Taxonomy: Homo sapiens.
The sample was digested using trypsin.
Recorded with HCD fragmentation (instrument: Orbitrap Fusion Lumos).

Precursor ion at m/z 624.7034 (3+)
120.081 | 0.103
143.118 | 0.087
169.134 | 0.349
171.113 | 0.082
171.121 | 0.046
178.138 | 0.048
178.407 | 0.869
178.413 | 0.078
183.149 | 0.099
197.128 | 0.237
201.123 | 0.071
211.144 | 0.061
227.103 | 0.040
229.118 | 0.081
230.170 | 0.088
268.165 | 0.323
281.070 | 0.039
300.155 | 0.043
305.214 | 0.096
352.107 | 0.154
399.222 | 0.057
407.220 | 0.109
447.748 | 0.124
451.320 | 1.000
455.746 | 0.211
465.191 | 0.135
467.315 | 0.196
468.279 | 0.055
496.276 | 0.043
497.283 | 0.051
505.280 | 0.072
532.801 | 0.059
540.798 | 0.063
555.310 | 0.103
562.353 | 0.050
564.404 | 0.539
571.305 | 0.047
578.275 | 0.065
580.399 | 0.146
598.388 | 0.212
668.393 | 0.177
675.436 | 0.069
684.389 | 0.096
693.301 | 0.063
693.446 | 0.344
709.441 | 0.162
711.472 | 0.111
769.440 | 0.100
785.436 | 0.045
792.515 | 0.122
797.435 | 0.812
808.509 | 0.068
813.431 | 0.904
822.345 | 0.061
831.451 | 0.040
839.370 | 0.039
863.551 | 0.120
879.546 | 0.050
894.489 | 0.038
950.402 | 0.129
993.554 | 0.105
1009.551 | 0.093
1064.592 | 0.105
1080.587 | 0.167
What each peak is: y1 +K(tmtpro) at 451.320, y2 +L at 564.404, y3 +E at 693.446, y4 +V at 792.515, y5 +A at 863.551, b1 +(tmtpro)-Y at 468.279, b2 +S at 555.310, b3 +L at 668.393, b4 +E at 797.435, b6 +P(ox)V at 1009.551, b7 +A at 1080.587, y3-H2O at 675.436, a4 at 769.440, internal AVE at 300.155, internal VAVE at 399.222, cleaved tag at 305.214
Putative peptide: (tmtpro)-YSLEP(ox)VAVELK(tmtpro)
Match confidence: 0.70